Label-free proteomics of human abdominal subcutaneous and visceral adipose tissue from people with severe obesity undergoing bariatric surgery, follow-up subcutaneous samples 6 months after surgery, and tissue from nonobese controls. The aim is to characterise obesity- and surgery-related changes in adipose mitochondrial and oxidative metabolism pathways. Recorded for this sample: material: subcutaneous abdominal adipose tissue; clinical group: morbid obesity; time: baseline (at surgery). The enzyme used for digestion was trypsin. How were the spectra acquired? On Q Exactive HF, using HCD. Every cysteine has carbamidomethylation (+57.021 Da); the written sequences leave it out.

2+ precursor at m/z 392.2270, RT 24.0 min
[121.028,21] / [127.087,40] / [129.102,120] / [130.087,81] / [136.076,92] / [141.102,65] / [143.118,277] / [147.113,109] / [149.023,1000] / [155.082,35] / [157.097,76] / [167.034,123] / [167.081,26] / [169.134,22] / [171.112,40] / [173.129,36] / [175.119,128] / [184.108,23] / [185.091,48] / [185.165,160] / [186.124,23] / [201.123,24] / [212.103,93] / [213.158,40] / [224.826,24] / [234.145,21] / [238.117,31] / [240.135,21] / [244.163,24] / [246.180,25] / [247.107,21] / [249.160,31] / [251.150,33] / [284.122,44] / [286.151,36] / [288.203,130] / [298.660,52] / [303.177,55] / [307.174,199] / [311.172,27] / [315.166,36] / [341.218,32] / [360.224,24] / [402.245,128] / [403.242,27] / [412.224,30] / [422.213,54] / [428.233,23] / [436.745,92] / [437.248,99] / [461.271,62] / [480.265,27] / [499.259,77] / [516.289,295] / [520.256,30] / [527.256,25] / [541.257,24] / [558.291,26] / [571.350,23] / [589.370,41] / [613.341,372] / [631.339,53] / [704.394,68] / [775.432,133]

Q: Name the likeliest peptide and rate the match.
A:
  GLPNVQR, 99%

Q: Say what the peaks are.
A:
175.119 y1 +R
303.177 y2 +Q
402.245 y3 +V
516.289 y4 +N
613.341 y5 +P
307.174 y5^2
171.112 b2 +GL
286.151 y2-17
499.259 y4-17
298.660 y5-17^2
143.118 a2
311.172 internal PNV
Another precursor seems to contribute: VLSPADKTNVK, 3+, precursor 391.23. Ions: y1 147.113, b2 213.158, y2 246.180, y3 360.224, y4 461.271, y5 589.370, y6 704.394, y7 775.432